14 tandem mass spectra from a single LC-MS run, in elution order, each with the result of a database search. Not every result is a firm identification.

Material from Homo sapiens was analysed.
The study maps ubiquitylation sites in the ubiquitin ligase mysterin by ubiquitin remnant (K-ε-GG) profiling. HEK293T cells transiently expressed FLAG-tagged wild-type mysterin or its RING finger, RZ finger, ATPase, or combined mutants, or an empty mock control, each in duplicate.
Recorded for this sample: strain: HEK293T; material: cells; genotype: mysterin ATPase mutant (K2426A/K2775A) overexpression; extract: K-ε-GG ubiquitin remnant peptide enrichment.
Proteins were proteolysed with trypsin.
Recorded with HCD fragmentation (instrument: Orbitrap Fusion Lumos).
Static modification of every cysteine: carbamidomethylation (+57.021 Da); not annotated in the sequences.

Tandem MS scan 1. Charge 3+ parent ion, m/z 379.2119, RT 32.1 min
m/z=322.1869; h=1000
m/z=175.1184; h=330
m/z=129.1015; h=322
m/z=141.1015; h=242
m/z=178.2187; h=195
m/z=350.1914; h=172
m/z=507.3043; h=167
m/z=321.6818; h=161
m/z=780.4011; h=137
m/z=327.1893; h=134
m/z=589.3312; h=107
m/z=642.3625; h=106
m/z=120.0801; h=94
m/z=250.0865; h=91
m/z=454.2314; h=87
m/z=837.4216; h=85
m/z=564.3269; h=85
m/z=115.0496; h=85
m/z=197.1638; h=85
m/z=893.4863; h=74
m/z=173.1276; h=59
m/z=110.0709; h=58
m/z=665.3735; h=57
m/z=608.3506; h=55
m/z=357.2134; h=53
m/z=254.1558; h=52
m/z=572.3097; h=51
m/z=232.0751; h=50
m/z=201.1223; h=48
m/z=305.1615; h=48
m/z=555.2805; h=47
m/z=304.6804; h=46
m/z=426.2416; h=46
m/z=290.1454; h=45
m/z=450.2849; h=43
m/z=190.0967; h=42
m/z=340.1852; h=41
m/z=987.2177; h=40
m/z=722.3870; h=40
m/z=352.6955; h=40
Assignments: 175.1184 (y1) | 322.1869 (y2) | 564.3269 (y3) | 665.3735 (y4) | 357.2134 (b3) | 572.3097 (b5) | 305.1615 (y2-NH3) | 340.1852 (b3-NH3) | 454.2314 (b4-NH3) | 555.2805 (b5-NH3) | 120.0801 (imm F)
Candidate: KLDNTK(gg)FR
Probability correct: 0.99
Competing matches: none close
Bond coverage: 5 of 7
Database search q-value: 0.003
Neutral mass: 1134.614 Da
Residues whose order the peaks leave open: K1-D3

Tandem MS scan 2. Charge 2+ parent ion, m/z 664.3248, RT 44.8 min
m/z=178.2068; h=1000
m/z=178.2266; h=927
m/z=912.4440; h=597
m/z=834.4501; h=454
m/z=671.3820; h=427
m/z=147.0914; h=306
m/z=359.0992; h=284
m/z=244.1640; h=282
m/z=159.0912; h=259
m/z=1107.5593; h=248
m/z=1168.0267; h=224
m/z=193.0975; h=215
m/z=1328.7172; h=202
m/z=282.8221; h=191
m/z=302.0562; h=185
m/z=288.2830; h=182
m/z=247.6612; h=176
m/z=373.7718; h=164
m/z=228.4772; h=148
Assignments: 244.1640 (y2) | 671.3820 (y5) | 834.4501 (y6) | 1107.5593 (y8) | 193.0975 (a2) | 159.0912 (imm W)
Candidate: GYSWYK(gg)GQPK
Probability correct: 0.90
Competing matches: none close
Bond coverage: 4 of 9
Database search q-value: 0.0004
Neutral mass: 1326.635 Da
Residues whose order the peaks leave open: G1-Y2, S3-W4, K6-Q8, P9-K10

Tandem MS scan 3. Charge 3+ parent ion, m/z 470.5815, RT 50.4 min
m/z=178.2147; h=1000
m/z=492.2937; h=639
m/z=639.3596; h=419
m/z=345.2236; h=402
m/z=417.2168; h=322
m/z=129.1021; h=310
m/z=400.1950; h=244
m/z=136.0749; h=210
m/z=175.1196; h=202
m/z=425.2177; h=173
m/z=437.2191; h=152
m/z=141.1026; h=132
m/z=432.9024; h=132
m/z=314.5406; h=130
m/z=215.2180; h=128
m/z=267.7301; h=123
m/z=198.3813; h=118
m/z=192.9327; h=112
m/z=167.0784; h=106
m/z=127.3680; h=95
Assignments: 175.1196 (y1) | 345.2236 (y3) | 492.2937 (y4) | 639.3596 (y5) | 400.1950 (b3)
Candidate: RQDK(gg)EFFGLR
Probability correct: 0.99
Competing matches: none close
Bond coverage: 5 of 9
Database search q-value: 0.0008
Neutral mass: 1408.723 Da
Residues whose order the peaks leave open: R1-D3, K4-E5, G8-L9

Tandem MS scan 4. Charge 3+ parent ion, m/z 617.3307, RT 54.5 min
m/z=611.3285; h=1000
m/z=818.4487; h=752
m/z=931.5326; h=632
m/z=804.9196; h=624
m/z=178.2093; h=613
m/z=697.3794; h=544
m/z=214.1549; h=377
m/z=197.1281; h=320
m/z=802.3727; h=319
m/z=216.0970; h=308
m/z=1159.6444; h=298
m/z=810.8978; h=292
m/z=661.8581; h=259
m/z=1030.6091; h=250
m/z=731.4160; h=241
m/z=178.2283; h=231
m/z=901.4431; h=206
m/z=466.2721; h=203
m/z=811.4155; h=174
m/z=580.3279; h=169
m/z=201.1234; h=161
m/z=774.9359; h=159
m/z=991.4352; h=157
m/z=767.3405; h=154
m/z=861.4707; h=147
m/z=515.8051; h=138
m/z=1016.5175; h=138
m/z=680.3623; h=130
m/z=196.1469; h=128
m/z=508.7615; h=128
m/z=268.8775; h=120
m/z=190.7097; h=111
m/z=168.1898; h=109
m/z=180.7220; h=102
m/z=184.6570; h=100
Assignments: 731.4160 (y5) | 818.4487 (y6) | 931.5326 (y7) | 466.2721 (y7++) | 1030.6091 (y8) | 515.8051 (y8++) | 1159.6444 (y9) | 580.3279 (y9++) | 661.8581 (y10++) | 697.3794 (y11++) | 804.9196 (y13++) | 861.4707 (y14++) | 802.3727 (b7-H2O) | 901.4431 (b8-H2O) | 214.1549 (a2) | 611.3285 (p-H2O+++) | 201.1234 (int. IS) | 216.0970 (int. SQ)
Candidate: QISQAYEVLSDAK(gg)KR
Probability correct: 0.50
Competing matches: QISQAYEVLSDAKK(gg)R (prob. 0.45)
Neutral mass: 1848.970 Da

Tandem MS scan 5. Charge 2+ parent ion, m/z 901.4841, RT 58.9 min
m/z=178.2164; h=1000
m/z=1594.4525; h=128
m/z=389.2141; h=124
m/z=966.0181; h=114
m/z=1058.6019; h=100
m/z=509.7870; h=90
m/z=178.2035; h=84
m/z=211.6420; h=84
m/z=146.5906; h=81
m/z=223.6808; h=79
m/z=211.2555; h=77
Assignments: 389.2141 (y4) | 1058.6019 (y9)
Candidate: VAAAASCLSQK(gg)VLGQGK
Probability correct: 0.60
Competing matches: none close
Neutral mass: 1800.954 Da

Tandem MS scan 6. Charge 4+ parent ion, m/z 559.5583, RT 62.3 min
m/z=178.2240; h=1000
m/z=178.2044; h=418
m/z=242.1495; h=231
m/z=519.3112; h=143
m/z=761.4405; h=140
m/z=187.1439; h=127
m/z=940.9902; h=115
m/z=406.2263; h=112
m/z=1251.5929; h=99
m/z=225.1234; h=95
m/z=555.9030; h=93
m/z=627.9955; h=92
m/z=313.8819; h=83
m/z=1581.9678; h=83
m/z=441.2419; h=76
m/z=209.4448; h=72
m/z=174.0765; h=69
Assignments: 406.2263 (y4) | 519.3112 (y5) | 761.4405 (y6) | 940.9902 (y16++) | 242.1495 (b2) | 225.1234 (b2-NH3)
Candidate: IQIPRPDDPSNQIK(gg)ITGTK
Probability correct: 0.90
Competing matches: none close
Bond coverage: 5 of 18
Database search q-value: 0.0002
Neutral mass: 2234.204 Da
Residues whose order the peaks leave open: I1-Q2, P4-I13, T16-K19

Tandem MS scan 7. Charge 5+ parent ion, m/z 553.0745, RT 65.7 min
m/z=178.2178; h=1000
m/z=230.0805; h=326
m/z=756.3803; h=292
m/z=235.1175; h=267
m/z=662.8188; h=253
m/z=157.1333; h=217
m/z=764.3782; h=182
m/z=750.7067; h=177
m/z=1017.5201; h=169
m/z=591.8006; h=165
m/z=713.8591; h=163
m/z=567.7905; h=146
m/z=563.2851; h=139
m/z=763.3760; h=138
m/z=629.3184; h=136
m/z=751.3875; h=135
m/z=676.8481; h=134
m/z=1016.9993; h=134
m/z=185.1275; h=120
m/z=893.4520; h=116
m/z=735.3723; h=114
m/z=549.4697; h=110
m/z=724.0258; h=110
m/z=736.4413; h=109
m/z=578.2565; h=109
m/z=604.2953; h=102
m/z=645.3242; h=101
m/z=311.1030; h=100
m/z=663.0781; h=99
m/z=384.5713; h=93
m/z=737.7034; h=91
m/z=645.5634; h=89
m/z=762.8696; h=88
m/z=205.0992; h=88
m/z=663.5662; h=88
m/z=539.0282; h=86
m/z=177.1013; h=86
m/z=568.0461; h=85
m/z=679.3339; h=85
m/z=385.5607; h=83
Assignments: 736.4413 (y5) | 676.8481 (y10++) | 762.8696 (y12++) | 1016.9993 (y16++) | 724.0258 (y17+++) | 756.3803 (y18+++) | 185.1275 (b2) | 157.1333 (a2) | 549.4697 (p-H2O^5) | 763.3760 (y12++ M+1)
Candidate: LAYM(ox)PHTFFIGDHANM(ox)FPHLK(gg)K
Probability correct: 0.70
Competing matches: LAYM(ox)PHTFFIGDHANM(ox)FPHLKK(gg) (prob. 0.20)
Neutral mass: 2760.336 Da

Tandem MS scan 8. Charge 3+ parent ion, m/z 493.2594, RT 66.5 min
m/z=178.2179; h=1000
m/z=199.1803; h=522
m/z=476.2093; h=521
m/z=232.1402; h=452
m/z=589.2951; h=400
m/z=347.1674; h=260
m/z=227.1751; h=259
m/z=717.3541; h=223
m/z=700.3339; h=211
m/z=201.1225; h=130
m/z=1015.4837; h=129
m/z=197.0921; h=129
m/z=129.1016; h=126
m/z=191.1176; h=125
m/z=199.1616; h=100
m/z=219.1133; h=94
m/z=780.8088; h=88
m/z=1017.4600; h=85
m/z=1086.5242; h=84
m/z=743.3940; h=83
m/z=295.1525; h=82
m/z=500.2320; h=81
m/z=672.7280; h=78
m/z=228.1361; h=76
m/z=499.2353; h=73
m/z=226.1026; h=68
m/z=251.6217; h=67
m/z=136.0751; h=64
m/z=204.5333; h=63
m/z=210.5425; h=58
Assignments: 232.1402 (y2) | 347.1674 (y3) | 589.2951 (y4) | 295.1525 (y4++) | 700.3339 (y5-H2O) | 743.3940 (b6-NH3) | 136.0751 (imm Y)
Candidate: GRQRYVEK(gg)DGR
Probability correct: 0.90
Competing matches: none close
Bond coverage: 3 of 10
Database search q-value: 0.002
Neutral mass: 1476.756 Da
Residues whose order the peaks leave open: G1-E7, G10-R11

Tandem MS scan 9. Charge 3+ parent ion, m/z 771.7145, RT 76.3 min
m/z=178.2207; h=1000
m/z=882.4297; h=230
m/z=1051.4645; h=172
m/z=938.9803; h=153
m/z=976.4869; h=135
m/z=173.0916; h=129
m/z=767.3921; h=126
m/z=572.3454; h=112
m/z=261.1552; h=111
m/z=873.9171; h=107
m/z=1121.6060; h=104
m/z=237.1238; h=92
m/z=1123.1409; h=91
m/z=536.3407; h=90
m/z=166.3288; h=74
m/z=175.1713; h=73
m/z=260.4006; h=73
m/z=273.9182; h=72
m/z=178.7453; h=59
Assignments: 1051.4645 (y7) | 767.3921 (y12++) | 882.4297 (y14++) | 938.9803 (y15++) | 173.0916 (b2) | 873.9171 (y14-NH3++)
Candidate: TATYITELANALSYCHSK(gg)R
Probability correct: 0.90
Competing matches: none close
Bond coverage: 5 of 18
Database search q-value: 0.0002
Neutral mass: 2312.122 Da
Residues whose order the peaks leave open: T1-A2, T3-Y4, T6-E7, L8-L12, S13-R19

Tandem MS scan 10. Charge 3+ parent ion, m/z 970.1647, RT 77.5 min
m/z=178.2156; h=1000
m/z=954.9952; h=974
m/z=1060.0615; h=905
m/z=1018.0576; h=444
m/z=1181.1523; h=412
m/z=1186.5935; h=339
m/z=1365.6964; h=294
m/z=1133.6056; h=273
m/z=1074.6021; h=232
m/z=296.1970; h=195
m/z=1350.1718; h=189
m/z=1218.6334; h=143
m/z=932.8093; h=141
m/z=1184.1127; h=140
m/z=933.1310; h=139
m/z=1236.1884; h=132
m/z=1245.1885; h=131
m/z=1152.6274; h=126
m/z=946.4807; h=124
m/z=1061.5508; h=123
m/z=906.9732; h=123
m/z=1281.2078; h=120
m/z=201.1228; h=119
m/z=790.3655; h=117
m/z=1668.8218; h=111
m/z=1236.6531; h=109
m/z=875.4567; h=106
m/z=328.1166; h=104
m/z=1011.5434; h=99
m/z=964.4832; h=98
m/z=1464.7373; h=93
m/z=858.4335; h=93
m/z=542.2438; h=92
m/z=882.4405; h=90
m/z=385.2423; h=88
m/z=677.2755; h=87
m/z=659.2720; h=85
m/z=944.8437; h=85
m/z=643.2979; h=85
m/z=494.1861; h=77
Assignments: 954.9952 (y15++) | 1011.5434 (y16++) | 1060.0615 (y17++) | 1133.6056 (y18++) | 1184.1127 (y19++) | 542.2438 (b5) | 643.2979 (b6) | 790.3655 (b7) | 946.4807 (y15-NH3++) | 964.4832 (p-NH3+++) | 328.1166 (int. PDD) | 677.2755 (int. PDDTTF)
Candidate: LPDDTTFPLPPPRPK(gg)NVIFEDEEK
Probability correct: 0.30
Competing matches: LPDDTTFPLPPPRPKNVIFEDEEK(gg) (prob. 0.30)
Neutral mass: 2907.472 Da

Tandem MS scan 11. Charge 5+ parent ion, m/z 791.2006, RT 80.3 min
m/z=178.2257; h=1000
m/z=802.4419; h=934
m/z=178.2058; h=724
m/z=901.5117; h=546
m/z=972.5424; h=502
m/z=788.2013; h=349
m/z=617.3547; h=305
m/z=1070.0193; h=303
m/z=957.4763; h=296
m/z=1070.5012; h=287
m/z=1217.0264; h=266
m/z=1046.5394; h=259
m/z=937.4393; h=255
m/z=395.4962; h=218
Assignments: 617.3547 (y5) | 802.4419 (y7) | 901.5117 (y8) | 972.5424 (y9) | 1070.0193 (b19-NH3++)
Candidate: QM(ox)LQGKPLADTMRPDTLQDYFGQSK(gg)AVGQDTLLR
Probability correct: 0.30
Competing matches: QMLQGK(gg)PLADTM(ox)RPDTLQDYFGQSKAVGQDTLLR (prob. 0.15); QM(ox)LQGK(gg)PLADTMRPDTLQDYFGQSKAVGQDTLLR (prob. 0.15)
Neutral mass: 3950.967 Da

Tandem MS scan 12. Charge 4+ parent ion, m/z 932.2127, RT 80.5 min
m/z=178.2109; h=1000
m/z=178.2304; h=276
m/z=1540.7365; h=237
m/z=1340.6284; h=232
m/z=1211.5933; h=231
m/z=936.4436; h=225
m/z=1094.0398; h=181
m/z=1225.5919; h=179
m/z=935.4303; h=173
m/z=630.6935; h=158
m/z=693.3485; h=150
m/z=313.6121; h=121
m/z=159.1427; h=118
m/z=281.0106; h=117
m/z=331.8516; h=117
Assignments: 693.3485 (y6) | 935.4303 (y8) | 1211.5933 (b11) | 1340.6284 (b12) | 1540.7365 (b14)
Candidate: TSNQLHCTLGVEISPK(gg)LLAGEEDALNQTSEQTK
Probability correct: 0.60
Competing matches: none close
Neutral mass: 3724.822 Da

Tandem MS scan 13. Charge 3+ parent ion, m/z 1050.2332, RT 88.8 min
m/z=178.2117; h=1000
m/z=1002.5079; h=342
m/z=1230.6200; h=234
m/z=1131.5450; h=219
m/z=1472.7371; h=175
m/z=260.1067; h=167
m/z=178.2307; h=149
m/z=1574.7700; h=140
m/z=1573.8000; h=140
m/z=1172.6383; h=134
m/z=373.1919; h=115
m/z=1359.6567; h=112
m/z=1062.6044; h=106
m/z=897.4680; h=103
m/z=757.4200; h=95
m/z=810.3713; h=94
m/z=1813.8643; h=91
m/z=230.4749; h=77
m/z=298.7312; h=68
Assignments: 1002.5079 (y9) | 1131.5450 (y10) | 1230.6200 (y11) | 1359.6567 (y12) | 1472.7371 (y13) | 1573.8000 (y14) | 260.1067 (b2) | 373.1919 (b3) | 1062.6044 (b9)
Candidate: MQIFVKTLTGK(gg)TITLEVEPSDTIENVK
Probability correct: 0.75
Competing matches: MQIFVK(gg)TLTGKTITLEVEPSDTIENVK (prob. 0.15)
Neutral mass: 3147.678 Da

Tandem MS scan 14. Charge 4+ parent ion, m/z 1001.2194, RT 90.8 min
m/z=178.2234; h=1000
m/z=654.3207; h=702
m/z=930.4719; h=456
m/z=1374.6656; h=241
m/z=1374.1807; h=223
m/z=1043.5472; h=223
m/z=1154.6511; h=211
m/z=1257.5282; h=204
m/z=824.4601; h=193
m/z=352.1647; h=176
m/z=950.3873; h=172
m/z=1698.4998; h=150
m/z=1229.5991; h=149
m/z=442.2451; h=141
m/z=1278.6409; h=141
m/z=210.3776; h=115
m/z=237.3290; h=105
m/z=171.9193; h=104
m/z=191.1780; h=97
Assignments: 442.2451 (y4) | 654.3207 (y6) | 930.4719 (y8) | 1043.5472 (y9) | 352.1647 (b3) | 1257.5282 (b10)
Candidate: GFFICDQPYEPVSPYSCK(gg)EAPCVLIYIPDGHTK
Probability correct: 0.60
Competing matches: none close
Neutral mass: 4000.848 Da